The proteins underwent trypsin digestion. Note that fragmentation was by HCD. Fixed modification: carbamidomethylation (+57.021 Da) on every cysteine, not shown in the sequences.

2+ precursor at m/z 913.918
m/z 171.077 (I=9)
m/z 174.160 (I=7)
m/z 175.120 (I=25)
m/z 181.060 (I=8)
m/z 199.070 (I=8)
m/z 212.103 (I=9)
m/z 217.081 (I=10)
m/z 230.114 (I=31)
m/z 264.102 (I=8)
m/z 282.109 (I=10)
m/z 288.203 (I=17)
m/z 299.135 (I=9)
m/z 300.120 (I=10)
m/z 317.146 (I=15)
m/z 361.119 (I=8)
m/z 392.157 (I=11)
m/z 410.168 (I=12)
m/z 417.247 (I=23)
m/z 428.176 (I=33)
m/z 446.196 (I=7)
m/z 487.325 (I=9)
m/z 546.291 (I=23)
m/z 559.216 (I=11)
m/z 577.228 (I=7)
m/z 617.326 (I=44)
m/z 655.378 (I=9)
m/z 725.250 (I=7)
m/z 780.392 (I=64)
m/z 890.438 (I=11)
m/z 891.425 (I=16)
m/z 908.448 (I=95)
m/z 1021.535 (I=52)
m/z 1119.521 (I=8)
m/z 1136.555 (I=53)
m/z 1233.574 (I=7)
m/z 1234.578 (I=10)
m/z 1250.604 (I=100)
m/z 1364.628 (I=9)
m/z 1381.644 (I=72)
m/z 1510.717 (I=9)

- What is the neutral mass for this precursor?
  With 1.00728 as the proton mass, (m/z − 1.00728) × 2 = 1825.821 Da.

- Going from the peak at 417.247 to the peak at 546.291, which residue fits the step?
  The residue mass of glutamate (E) is 129.043, which matches the gap of 129.044.

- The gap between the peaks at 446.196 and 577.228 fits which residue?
  With a residue mass of 131.040, methionine (M) matches the gap of 131.032.

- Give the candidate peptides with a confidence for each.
  ESTQMNDIQYAEELR
Reliability: 99%
Also possible: none in contention

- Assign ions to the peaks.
  175.12: y1
288.20: y2
417.25: y3
546.29: y4
617.33: y5
780.39: y6
908.45: y7
1021.54: y8
1136.56: y9
1250.60: y10
1381.64: y11
217.08: b2
446.20: b4
577.23: b5
890.44: y7-H2O
891.43: y7-NH3
1119.52: y9-NH3
1233.57: y10-NH3
1364.63: y11-NH3
199.07: b2-H2O
300.12: b3-H2O
428.18: b4-H2O
559.22: b5-H2O
212.10: int. TQ-H2O
230.11: int. TQ
299.14: int. STQ-H2O
317.15: int. STQ
361.12: int. MND
1234.58: y10-NH3 M+1

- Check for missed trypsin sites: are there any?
  The peptide contains none.

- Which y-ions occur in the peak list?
  y1, y2, y3, y4, y5, y6, y7, y8, y9, y10 and y11.

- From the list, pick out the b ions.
  b2, b4 and b5.